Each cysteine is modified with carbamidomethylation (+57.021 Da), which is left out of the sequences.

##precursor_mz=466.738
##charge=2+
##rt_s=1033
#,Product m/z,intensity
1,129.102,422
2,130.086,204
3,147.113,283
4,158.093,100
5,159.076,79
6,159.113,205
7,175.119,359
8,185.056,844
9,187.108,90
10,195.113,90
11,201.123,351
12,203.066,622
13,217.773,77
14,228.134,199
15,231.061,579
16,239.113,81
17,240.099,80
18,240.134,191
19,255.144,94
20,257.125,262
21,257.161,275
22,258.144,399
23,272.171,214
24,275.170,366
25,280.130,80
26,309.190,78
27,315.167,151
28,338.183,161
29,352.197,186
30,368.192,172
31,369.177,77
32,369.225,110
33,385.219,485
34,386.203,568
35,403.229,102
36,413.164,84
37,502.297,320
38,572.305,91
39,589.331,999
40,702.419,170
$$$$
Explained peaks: 589.331 y5, 203.066 a2, 231.061 b2, 386.203 y3-NH3, 385.219 y3-H2O, 129.102 y1-H2O, 258.144 y2-NH3, 275.170 y2, 201.123 internal-LS, 502.297 y4, 147.113 y1, 257.161 y2-H2O, 257.125 internal-QQ, 159.113 internal-SV-CO, 130.086 y1-NH3, 228.134 internal-VQ, 702.419 y6, 315.167 internal-SVQ, 403.229 y3, 572.305 y5-NH3, 187.108 internal-SV, 413.164 b4-H2O
Candidates:
1) DDLSVQQK, 99%
Calculated monoisotopic mass: 931.4611 Da; Share of listed intensity explained: 70%; Bond coverage: 6 of 7; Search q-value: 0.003; Observed mass: 931.461 Da; Specificity: one end was not made by the enzyme; Order taken from the database: none

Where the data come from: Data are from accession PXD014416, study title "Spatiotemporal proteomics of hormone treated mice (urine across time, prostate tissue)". The sample under study is from Mus musculus. The digest was prepared with trypsin. The instrument in this experiment was Q Exactive; ions were fragmented by HCD.